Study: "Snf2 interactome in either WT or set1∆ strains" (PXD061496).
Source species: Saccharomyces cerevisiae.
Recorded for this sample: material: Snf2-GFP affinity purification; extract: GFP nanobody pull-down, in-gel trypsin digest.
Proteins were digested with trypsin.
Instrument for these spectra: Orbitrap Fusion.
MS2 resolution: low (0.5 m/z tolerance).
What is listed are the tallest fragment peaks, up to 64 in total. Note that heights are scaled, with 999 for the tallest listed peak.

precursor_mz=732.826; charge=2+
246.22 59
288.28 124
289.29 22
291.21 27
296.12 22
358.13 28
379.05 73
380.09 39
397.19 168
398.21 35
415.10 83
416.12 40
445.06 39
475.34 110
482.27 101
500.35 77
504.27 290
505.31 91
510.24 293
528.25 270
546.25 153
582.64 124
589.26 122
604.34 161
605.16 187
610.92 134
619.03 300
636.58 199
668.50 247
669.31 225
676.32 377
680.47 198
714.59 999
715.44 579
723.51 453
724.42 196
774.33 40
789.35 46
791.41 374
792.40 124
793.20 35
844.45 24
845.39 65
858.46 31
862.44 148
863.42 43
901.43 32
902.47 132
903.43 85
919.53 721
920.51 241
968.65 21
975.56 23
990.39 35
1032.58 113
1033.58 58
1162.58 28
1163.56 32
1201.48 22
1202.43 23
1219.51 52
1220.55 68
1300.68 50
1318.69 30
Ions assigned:
y(2): 246.22
b(4)-H2O: 415.10
y(4): 475.34
b(5)-H2O: 528.25
b(5): 546.25
y(5): 589.26
y(11)++: 610.92
y(12)++: 668.50
y(6): 676.32
precursor-H2O++: 723.51
y(7)-NH3: 774.33
b(7): 789.35
y(7): 791.41
y(7) 13C: 792.40
b(8)-H2O: 858.46
y(8)-H2O: 901.43
y(8)-NH3: 902.47
y(8)-NH3 13C: 903.43
y(8): 919.53
y(8) 13C: 920.51
b(9): 990.39
y(9): 1032.58
y(9) 13C: 1033.58
b(11)-H2O: 1201.48
b(11)-NH3: 1202.43
b(11): 1219.51
y(11): 1220.55
b(12)-H2O: 1300.68
Candidate: EDSTIQDSNGD[Carbamidomethyl]VK
How sure: fair, 75%